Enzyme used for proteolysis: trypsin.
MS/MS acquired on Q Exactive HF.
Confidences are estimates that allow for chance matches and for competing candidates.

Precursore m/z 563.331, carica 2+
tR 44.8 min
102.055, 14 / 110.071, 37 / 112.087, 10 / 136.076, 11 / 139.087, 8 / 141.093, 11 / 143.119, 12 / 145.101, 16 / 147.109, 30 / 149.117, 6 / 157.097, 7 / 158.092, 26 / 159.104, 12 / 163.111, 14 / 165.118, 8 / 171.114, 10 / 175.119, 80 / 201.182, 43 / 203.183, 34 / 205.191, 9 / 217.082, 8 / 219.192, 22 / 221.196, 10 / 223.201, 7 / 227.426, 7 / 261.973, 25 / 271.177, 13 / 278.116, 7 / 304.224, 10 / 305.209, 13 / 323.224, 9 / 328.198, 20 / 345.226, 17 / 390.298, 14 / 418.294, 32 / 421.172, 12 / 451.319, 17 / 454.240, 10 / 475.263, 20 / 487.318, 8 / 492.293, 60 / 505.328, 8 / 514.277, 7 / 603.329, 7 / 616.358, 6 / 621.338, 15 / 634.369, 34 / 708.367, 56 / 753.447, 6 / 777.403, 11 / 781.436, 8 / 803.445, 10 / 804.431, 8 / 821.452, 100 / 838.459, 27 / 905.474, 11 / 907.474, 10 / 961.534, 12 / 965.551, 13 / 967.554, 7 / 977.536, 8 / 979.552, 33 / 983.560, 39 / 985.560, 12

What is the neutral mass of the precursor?
Mass (neutral) 1124.647 Da, computed as (m/z − 1.00728) × 2.

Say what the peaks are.
175.119 y_1, 345.226 y_3, 492.293 y_4, 621.338 y_5, 708.367 y_6, 418.294 b_1, 505.328 b_2, 634.369 b_3, 781.436 b_4, 838.459 b_5, 158.092 y_1-NH3, 271.177 y_2-NH3, 328.198 y_3-NH3, 475.263 y_4-NH3, 603.329 y_5-H2O, 487.318 b_2-H2O, 616.358 b_3-H2O, 390.298 a_1, 753.447 a_4, 421.172 internal SEFG, 102.055 Imm-E, 112.087 Imm-R-NH3

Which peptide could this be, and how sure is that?
[+304.2054]-LSEFGIR
Assignment confidence: 99%

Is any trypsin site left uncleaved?
None were missed.

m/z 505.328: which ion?
Ion b_2 is the peak at m/z 505.328: the first 2 residues (LS), charge 1+.